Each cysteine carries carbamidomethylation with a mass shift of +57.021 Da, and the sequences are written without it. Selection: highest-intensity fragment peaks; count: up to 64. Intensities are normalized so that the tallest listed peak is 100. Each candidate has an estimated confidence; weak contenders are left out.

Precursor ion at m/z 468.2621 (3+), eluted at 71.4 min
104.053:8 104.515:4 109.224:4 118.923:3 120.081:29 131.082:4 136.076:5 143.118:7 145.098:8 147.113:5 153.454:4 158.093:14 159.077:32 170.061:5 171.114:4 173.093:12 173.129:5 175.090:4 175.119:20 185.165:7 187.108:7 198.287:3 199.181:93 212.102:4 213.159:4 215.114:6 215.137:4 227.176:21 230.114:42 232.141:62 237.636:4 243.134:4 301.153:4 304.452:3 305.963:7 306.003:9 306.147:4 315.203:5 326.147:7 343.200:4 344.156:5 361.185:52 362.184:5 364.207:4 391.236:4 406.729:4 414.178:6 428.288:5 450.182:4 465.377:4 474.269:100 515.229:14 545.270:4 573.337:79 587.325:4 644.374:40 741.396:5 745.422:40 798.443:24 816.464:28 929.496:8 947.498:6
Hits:
1. LITGAMATAVIEGR - 0.99
Modifications: none | Bonds covered: 10 of 13 | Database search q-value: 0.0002 | Species: Clostridioides difficile
Matched peaks: {"474.27": "y4", "199.18": "a2", "573.34": "y5", "232.14": "y2", "361.19": "y3", "230.11": "int(TGA)", "644.37": "y6", "745.42": "y7", "159.08": "int(TG)", "816.46": "y8", "798.44": "y8-H2O", "227.18": "b2", "175.12": "y1", "158.09": "y1-NH3", "173.09": "int(AT)", "145.10": "int(AT-CO)", "104.05": "immonium M", "185.17": "int(VI-CO)", "143.12": "int(AV-CO)", "947.50": "y9", "215.11": "y2-NH3", "741.40": "b8-H2O", "344.16": "y3-NH3", "212.10": "int(TGA-H2O)", "364.21": "y7-H2O^2+", "171.11": "int(AV)", "131.08": "int(TG-CO)", "243.13": "int(IE)", "587.33": "b6", "237.64": "y4^2+", "343.20": "int(ITGA)", "213.16": "int(VI)"}

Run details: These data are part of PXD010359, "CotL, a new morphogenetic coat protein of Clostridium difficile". This one is from Clostridioides difficile 630. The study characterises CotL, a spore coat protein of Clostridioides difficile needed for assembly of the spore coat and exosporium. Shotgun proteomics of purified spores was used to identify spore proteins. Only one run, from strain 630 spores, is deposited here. Sample conditions: strain: 630; material: spores; extract: total spore proteins, urea 8 M. Protein cleavage by trypsin. The peptide ions were fragmented by HCD; the mass spectrometer was Q Exactive HF.